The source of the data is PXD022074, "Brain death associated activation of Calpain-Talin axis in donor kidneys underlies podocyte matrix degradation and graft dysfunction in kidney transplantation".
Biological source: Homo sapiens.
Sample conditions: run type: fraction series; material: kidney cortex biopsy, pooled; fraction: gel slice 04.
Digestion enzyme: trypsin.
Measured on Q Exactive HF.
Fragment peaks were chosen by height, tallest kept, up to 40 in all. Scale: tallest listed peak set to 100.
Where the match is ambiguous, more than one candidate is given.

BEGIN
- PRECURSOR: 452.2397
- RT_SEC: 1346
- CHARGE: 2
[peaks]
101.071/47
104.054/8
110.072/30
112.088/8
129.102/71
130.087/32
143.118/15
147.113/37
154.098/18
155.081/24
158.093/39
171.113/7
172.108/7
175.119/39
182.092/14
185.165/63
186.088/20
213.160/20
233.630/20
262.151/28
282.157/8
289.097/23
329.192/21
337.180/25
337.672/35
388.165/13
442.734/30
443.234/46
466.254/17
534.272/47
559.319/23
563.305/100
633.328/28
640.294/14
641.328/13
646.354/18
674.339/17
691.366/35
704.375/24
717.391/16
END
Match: QAAVC(cam)QVK
Probability correct: 99%
Alternatives: none
Bond coverage: 4 of 7
Source protein: Cation-independent mannose-6-phosphate receptor (IGF2R, P11717)
Observed mass: 902.465 Da
Residues the ladder does not order: Q1-A2, C5-V7
Peak annotations: y1-H2O at 129.102, y4 at 534.272, a1 at 101.071, precursor-H2O^2 at 443.234, y1 at 147.113, y1-NH3 at 130.087, y5 at 633.328, y6 at 704.375, b6-H2O at 640.294, b2-H2O at 182.092, internal VC(cam)Q at 388.165, a2 at 172.108
Looks chimeric with: LVQPHGPR (2+, m/z 452.26): y1 at 175.119, b2 at 213.160, y3 at 329.192, y4 at 466.254, y5 at 563.305, y6 at 691.366